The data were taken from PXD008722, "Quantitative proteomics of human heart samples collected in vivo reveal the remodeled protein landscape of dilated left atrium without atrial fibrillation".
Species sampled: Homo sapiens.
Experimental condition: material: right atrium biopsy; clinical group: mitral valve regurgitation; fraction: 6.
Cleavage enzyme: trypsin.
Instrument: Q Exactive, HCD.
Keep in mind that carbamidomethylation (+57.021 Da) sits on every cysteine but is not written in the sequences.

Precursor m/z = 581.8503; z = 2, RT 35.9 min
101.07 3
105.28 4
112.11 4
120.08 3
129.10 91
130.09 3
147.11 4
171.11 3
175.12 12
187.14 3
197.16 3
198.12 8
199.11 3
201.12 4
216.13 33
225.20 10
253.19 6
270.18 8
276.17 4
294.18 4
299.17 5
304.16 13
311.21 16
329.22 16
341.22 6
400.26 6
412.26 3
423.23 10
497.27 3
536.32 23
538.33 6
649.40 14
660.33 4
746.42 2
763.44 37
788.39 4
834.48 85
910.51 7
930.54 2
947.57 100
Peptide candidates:
1. SKLANILFTR, probability 0.99
Modified residues: none
Molecular formula: C53H91N15O14
Precursor mass error: -0.8 ppm
Explained intensity: 69%
Protein: Retinol dehydrogenase 14 (RDH14, Q9HBH5)
Taxon: Homo sapiens
Assigned peaks: 175.12 y(1) | 276.17 y(2) | 423.23 y(3) | 536.32 y(4) | 649.40 y(5) | 763.44 y(6) | 834.48 y(7) | 947.57 y(8) | 538.33 y(9)^2+ | 216.13 b(2) | 329.22 b(3) | 400.26 b(4) | 746.42 y(6)-NH3 | 930.54 y(8)-NH3 | 198.12 b(2)-H2O | 199.11 b(2)-NH3 | 311.21 b(3)-H2O | 497.27 b(5)-NH3 | 299.17 int(LAN) | 341.22 int(NIL) | 412.26 int(LANI) | 120.08 imm. F